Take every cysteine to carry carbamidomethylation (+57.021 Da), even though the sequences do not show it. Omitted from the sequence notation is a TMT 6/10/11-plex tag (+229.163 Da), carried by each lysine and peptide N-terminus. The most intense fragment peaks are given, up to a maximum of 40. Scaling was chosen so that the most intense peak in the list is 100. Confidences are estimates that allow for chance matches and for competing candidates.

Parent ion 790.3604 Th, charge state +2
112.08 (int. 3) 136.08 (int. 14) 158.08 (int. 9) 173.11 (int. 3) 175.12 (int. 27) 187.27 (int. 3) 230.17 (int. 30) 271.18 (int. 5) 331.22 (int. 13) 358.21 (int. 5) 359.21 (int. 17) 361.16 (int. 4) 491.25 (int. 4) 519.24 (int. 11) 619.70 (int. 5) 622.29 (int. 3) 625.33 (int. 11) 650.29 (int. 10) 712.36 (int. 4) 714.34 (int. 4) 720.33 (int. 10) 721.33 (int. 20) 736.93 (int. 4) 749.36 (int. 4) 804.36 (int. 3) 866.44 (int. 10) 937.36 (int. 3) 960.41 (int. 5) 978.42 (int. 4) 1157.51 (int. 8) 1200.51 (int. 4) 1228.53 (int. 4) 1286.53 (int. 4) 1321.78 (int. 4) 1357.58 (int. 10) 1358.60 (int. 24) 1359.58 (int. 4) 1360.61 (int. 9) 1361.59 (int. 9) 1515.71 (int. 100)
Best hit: ECMAM(ox)SSYSLR [0.99]
Mods: oxidation on M5 | Chemical formula: C61[13C]4H107N16[15N]O22S3 | Calculated mass: 1578.7043 Da | Mass error: +1.2 ppm | Share of listed intensity explained: 48% | Backbone bonds with an ion: 7 of 10 | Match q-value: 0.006 | Protein: Aldehyde oxidase (AOX1, Q06278) | Protein positions: 979-989 | Protein's organism: Homo sapiens | Observed mass: 1578.706 Da | Residues whose order the peaks leave open: S7-L10
Marked peaks: Imm-Y 136.08 | y1 175.12 | intact tag 230.17 | y2-NH3 271.18 | a1 331.22 | y3-NH3 358.21 | b1 359.21 | a2 491.25 | b2 519.24 | a3 622.29 | y5 625.33 | b3 650.29 | y6 712.36 | b4 721.33 | b5-CH4SO 804.36 | y8-CH4SO 866.44 | b6-H2O 937.36 | b7-CH4SO 978.42 | y10-CH4SO 1157.51 | b9-CH4SO 1228.53

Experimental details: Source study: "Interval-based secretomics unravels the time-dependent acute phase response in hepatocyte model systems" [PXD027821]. Sample source (organism): Homo sapiens. Conditions of this sample: material: secretome (cell culture supernatant). Peptides were generated by digestion with trypsin. Instrument of acquisition: Q Exactive.